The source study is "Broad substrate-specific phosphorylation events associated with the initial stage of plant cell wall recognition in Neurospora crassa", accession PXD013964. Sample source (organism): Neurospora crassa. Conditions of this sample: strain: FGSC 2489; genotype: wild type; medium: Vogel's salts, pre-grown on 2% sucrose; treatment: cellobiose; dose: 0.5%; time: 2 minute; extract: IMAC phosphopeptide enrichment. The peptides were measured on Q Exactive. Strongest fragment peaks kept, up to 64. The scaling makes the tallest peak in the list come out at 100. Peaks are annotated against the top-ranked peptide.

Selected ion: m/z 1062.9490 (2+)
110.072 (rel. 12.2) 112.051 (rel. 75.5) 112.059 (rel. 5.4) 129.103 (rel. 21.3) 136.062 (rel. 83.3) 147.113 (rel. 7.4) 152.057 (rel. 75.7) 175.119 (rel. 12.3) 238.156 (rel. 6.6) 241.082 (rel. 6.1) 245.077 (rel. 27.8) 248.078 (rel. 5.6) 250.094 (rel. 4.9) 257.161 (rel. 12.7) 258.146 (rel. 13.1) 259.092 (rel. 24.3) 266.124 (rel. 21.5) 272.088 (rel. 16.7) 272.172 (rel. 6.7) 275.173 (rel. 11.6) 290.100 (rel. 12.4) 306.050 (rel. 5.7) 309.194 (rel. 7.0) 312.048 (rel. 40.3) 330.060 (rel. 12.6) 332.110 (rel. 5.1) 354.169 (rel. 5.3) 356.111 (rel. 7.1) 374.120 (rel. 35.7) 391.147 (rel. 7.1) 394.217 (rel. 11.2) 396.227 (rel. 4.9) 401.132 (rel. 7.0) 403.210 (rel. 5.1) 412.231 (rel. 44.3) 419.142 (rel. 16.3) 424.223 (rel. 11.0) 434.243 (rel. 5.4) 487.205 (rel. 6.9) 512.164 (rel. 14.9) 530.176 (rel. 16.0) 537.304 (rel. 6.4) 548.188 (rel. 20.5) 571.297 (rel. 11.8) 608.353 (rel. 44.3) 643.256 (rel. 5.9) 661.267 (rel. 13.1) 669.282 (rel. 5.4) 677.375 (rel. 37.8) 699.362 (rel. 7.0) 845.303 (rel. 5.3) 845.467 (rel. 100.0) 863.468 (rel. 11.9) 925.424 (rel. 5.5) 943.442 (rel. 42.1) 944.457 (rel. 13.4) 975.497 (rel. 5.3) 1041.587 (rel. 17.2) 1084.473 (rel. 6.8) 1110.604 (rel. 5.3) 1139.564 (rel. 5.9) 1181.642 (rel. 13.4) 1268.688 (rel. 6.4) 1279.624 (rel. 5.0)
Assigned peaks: y_8-H3PO4 at 845.467, y_3 at 412.231, y_5 at 608.353, y_8 at 943.442, y_6-H3PO4 at 677.375, int(DEE) at 374.120, int(DE) at 245.077, int(EE) at 259.092, int(HQ) at 266.124, y_1-H2O at 129.103, b_5 at 548.188, y_10-H3PO4 at 1041.587, b_3-H2O at 272.088, b_4 at 419.142, b_5-H2O at 530.176, y_8 isotope at 944.457, y_2-NH3 at 258.146, b_6 at 661.267, y_2-H2O at 257.161, b_3 at 290.100, imm H at 110.072, y_2 at 275.173, y_3-H2O at 394.217, y_1 at 147.113, a_4 at 391.147, int(DEE-H2O) at 356.111, b_4-H2O at 401.132, int(DEEL) at 487.205, b_11-H3PO4 at 1084.473, int(EE-H2O) at 241.082, y_10 at 1139.564, b_6-H2O at 643.256, y_8-H2O at 925.424, int(PAS[+79.9663]PVH) at 669.282, int(SDE) at 332.110, y_12-H3PO4 at 1279.624
Peptide candidates:
- SSDEELSAS[+79.9663]PVPAS[+79.9663]PVHQK, likely
- SSDEELS[+79.9663]ASPVPAS[+79.9663]PVHQK, long shot
Observed mass: 2123.883 Da